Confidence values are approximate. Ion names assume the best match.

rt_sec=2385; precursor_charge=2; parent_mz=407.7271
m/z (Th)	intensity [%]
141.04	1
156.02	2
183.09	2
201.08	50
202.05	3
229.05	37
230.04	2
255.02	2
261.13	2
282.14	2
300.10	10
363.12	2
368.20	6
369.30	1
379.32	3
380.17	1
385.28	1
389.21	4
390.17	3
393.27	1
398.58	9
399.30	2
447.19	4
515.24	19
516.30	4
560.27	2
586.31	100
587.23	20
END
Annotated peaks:
* 156.02 = y(1) +H
* 255.02 = y(2) +V
* 368.20 = y(3) +I
* 515.24 = y(4) +F
* 586.31 = y(5) +A
* 229.05 = b(2) +DI
* 300.10 = b(3) +A
* 447.19 = b(4) +F
* 560.27 = b(5) +I
* 201.08 = a(2)
* 398.58 = parent-H2O²⁺
* 369.30 = y(3) iso1
* 516.30 = y(4) iso1
* 587.23 = y(5) iso1
Possible sequences:
- DIAFIVH (prob. 0.75)
- IDAFVHI (prob. 0.25)

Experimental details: Recorded for this sample: run type: standard; material: synthetic tryptic peptide pool. Peptides were fragmented with CID and the spectra were recorded on Orbitrap Fusion ETD. Fragment m/z values are accurate only to about 0.5. Material: synthetic peptides.